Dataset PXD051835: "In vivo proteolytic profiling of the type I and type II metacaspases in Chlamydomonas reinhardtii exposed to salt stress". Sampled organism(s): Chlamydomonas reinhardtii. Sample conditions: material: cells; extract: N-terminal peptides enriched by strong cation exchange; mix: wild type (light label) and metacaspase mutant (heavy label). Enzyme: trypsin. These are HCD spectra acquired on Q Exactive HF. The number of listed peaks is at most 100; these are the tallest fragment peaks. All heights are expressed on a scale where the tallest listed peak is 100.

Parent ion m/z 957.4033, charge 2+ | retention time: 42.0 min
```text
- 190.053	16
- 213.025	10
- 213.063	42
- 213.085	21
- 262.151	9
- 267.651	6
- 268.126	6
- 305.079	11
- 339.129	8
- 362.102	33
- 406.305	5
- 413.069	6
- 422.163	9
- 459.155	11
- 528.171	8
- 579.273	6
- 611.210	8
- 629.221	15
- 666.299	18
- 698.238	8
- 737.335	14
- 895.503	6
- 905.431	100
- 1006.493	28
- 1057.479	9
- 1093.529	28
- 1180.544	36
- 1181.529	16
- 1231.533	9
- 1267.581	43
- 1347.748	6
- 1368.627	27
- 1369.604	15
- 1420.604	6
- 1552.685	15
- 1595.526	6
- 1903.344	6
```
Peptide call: (+42.01)-M(+15.99)DGPSTSSSTPAASTSESR
Reliability: 0.99
Modifications: acetylation on the N-terminus and oxidation on M1 | Precursor mass error: -1.9 ppm | Explained intensity: 67% | Bond coverage: 14 of 18 | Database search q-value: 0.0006 | Protein: Uncharacterized protein (CHLRE_01g040900v5, A0A2K3E7E4) | Neutral mass: 1912.792 Da | Order taken from the database: P11-A12, T15-E17, S18-R19
What each peak is:
262.151	y2
579.273	y5
666.299	y6
737.335	y7
905.431	y9
1006.493	y10
1093.529	y11
1180.544	y12
1267.581	y13
1368.627	y14
1552.685	y16
190.053	b1
305.079	b2
362.102	b3
459.155	b4
528.171	b5-18
629.221	b6-18